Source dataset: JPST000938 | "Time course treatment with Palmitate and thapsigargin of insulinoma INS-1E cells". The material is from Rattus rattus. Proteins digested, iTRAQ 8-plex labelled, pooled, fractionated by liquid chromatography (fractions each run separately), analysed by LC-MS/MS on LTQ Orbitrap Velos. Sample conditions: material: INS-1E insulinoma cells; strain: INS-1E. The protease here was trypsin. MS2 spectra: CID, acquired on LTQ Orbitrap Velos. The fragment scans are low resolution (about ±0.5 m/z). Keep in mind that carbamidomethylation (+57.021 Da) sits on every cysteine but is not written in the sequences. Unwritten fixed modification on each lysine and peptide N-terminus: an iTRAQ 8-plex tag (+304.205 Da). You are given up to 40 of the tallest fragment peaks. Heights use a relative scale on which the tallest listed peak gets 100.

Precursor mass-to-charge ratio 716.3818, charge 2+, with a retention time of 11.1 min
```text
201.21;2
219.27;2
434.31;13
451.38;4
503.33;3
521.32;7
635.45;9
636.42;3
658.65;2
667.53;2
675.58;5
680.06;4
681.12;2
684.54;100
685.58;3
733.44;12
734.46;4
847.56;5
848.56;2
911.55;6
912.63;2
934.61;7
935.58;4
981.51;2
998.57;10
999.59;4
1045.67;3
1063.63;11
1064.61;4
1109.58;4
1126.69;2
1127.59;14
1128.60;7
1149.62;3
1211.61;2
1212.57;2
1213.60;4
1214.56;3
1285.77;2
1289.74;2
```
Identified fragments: b1 = 434.31 | b4 = 733.44 | y6 = 998.57 | b2 = 521.32 | y5 = 911.55 | y6 M+1 = 999.59 | y1 = 451.38 | b4 M+1 = 734.46 | b2-H2O = 503.33 | y5 M+1 = 912.63
Sequences that fit: {"ESPDM(ox)TK": "98%"}
Molecular formula: C46[13C]14H102N14[15N]2O21S
Mass error: -3.2 ppm
Matched intensity: 23%
Bonds covered: 4 of 6
Neutral mass: 1430.749 Da
Residues whose order the peaks leave open: P3-D4, M5-T6